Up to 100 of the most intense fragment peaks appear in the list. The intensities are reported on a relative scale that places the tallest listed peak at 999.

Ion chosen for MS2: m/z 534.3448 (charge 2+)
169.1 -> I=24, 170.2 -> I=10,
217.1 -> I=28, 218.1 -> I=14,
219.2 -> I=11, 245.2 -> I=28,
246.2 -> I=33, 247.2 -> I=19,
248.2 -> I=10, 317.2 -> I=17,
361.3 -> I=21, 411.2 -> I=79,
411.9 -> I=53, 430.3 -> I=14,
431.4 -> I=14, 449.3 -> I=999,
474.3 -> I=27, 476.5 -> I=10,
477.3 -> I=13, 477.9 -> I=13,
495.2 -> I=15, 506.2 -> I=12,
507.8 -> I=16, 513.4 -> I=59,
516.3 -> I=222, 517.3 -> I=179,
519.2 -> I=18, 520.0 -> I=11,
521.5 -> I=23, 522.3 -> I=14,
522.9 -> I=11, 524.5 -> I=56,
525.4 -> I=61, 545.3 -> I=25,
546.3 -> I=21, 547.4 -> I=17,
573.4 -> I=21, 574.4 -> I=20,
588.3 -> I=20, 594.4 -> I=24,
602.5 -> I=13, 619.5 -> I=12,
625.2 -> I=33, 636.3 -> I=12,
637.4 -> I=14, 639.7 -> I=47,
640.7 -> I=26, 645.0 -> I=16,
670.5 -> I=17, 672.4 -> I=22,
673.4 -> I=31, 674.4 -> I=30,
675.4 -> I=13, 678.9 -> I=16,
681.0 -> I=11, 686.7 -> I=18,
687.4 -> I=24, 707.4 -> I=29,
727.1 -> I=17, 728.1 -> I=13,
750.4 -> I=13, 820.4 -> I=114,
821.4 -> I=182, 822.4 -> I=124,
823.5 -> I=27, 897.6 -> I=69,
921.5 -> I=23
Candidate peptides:
1. GLPQVVLLTK, confident
Modifications: none; Monoisotopic mass: 1066.6750 Da; Measured neutral mass: 1066.675 Da
Assignments:
mz,ion
361.3,y3+
474.3,y4+
573.4,y5+
672.4,y6+
897.6,y8+
449.3,y8++
594.4,b6+
707.4,b7+
820.4,b8+
921.5,b9+
525.4,p-H2O++

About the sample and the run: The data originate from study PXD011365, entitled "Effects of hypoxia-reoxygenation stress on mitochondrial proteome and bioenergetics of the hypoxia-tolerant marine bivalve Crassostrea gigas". Sample organism: Magallana gigas. Experimental condition: material: gill mitochondria; extract: phosphoprotein-enriched mitochondrial proteins. Proteins were proteolysed with trypsin. Fragment tolerance: 0.5 m/z.